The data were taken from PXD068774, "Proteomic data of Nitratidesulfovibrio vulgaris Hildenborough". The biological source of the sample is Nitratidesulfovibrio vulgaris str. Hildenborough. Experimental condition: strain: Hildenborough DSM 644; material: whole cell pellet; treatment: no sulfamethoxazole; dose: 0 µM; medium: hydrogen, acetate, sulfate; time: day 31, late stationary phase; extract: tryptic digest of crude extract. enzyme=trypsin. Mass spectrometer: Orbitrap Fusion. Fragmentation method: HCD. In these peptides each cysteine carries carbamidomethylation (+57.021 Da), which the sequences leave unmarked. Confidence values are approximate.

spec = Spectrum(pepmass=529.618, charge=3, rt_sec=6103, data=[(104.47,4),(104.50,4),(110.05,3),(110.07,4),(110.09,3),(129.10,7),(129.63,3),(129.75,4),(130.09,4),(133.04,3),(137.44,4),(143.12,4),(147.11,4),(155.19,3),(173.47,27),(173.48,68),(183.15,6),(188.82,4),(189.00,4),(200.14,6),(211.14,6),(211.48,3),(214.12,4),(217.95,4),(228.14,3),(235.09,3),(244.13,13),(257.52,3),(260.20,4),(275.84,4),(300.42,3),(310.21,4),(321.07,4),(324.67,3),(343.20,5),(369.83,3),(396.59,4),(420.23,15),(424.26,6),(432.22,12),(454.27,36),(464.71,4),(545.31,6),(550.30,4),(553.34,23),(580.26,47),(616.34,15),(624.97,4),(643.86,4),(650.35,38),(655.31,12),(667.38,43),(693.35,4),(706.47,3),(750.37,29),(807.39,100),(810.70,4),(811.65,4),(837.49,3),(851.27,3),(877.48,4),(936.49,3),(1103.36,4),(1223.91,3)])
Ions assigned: 147.11 is y1 +K, 260.20 is y2 +I, 420.23 is y3 +C, 580.26 is y4 +C, 693.35 is y5 +L, 750.37 is y6 +G, 807.39 is y7 +G, 244.13 is b2 +KD, 454.27 is b4 +PI, 553.34 is b5 +V, 667.38 is b6 +N, 837.49 is b8 +IG, 129.10 is y1-H2O, 130.09 is y1-NH3, 650.35 is b6-NH3, 877.48 is b9-NH3, 183.15 is PI-CO internal, 200.14 is NI-CO internal, 211.14 is PI internal, 214.12 is VN internal, 228.14 is NI internal, 310.21 is PIV internal, 321.07 is CC internal, 424.26 is PIVN internal, 133.04 is imm(C(cam))
Ranking:
1. KDPIVNIGGLCCIK (prob. 0.99)
Molecular formula: C68H119N19O20S2 | Monoisotopic mass: 1585.8320 Da | Share of listed intensity explained: 62% | Bonds covered: 11 of 13 | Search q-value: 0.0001 | Precursor neutral mass: 1585.832 Da | Residues whose order the peaks leave open: K1-D2, P3-I4